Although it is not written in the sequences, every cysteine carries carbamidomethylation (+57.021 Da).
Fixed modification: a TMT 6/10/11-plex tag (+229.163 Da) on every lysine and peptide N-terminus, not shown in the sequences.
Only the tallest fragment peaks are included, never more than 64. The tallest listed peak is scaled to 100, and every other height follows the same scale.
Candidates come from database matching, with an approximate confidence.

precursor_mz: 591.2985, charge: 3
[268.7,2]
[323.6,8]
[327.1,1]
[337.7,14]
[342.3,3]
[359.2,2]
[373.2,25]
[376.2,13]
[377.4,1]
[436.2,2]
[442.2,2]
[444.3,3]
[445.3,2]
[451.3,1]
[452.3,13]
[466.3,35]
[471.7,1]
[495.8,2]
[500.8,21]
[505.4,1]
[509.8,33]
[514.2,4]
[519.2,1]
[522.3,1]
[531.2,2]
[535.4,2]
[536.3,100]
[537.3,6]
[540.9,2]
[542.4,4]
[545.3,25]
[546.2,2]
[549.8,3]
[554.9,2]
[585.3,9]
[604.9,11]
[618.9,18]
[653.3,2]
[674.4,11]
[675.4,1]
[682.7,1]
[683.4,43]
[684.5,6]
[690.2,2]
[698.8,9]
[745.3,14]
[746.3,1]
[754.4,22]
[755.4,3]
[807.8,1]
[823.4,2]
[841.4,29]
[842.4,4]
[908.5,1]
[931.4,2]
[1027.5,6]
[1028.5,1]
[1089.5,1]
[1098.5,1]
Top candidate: CFHAWSAFCK
Confidence: firm, 99%
Modifications: only the fixed ones
Theoretical neutral mass: 1770.8740 Da
Error: -0.2 ppm
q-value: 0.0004
Species: Homo sapiens
Neutral mass: 1770.874 Da
Order taken from the database: C1-H3
Annotation:
* 337.7 = b3++
* 342.3 = y3++
* 359.2 = y1-NH3+
* 373.2 = b4++
* 376.2 = y1+
* 377.4 = y1+ M+1
* 466.3 = b5++
* 500.8 = b6-H2O++
* 509.8 = b6++
* 514.2 = y6++
* 536.3 = y2+
* 545.3 = b7++
* 549.8 = y7++
* 585.3 = precursor-H2O+++
* 674.4 = b3+
* 675.4 = b3+ M+1
* 683.4 = y3+
* 684.5 = y3+ M+1
* 698.8 = b9++
* 745.3 = b4+
* 746.3 = b4+ M+1
* 754.4 = y4+
* 755.4 = y4+ M+1
* 823.4 = y5-H2O+
* 841.4 = y5+
* 842.4 = y5+ M+1
* 931.4 = b5+
* 1027.5 = y6+
* 1028.5 = y6+ M+1

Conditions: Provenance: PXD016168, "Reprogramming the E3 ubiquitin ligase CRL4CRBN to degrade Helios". Organism of origin: Homo sapiens. Sample details: run type: fraction series; strain: Jurkat; material: cells; health: T-cell acute lymphoblastic leukemia cell line; time: 4 hours; tmt channels: vehicle (DMSO) x3, ALV1 1 µM, ALV2 1 µM; fraction: 2. Peptides were generated by digestion with trypsin. For these measurements the instrument was Orbitrap Fusion Lumos and fragmentation was done by CID. The fragment scans are low resolution (about ±0.5 m/z).